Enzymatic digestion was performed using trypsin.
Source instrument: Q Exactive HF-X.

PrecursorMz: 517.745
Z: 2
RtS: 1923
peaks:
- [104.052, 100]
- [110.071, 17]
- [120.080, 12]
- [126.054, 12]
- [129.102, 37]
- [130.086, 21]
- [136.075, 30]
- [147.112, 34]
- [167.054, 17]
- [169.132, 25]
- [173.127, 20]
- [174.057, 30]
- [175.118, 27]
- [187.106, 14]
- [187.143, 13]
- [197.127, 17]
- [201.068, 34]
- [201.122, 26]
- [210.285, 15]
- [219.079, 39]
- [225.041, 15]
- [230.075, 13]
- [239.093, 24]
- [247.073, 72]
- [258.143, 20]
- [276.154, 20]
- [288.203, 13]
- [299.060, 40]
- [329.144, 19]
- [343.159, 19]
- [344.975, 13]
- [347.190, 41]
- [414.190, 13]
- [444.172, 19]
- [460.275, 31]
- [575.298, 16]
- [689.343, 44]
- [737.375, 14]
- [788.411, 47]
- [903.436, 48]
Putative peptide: MDVNDLAEK [very high]
Calculated mass: 1033.4750 Da
Backbone bonds with an ion: 8 of 8
Ion assignments:
104.052  immonium M
129.102  y(1)-H2O
130.086  y(1)-NH3
147.112  y(1)
219.079  a(2)
230.075  ND internal
247.073  b(2)
258.143  y(2)-H2O
276.154  y(2)
329.144  DVN internal
343.159  NDL internal
347.190  y(3)
444.172  DVND internal
460.275  y(4)
575.298  y(5)
689.343  y(6)
788.411  y(7)
903.436  y(8)